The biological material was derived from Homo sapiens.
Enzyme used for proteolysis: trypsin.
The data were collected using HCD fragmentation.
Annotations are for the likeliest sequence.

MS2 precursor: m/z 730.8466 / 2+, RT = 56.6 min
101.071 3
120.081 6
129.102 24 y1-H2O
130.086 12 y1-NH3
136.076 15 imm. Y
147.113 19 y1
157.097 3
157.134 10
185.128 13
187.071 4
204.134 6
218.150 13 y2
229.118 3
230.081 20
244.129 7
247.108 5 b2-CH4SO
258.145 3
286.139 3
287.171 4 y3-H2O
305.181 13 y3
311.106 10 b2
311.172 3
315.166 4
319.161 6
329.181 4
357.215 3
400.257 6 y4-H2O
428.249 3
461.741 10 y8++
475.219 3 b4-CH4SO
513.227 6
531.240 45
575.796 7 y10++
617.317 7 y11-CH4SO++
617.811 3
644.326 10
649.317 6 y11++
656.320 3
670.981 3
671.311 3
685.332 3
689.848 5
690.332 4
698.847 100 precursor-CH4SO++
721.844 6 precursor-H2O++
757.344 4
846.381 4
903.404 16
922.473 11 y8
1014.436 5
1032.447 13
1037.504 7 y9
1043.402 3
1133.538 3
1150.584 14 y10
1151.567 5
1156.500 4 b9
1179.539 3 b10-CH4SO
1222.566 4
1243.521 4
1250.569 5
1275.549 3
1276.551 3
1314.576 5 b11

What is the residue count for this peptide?
Number of residues: 12.

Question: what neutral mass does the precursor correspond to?
1459.679 Da, which is the difference m/z − 1.00728 multiplied by 2.

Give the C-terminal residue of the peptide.
The residue is lysine (K).

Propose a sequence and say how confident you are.
YM[Oxidation]LDC[Carbamidomethyl]RTSLSAK (prob. 0.99)
Looks chimeric with: LASGVEGSDIPDDGK/2 at m/z 730.35, with 185.13 b2, 204.13 y2, 319.16 y3, 329.18 b4, 428.25 b5, 531.24 y5, 644.33 y6, 846.38 y8, 903.40 y9, 1032.45 y10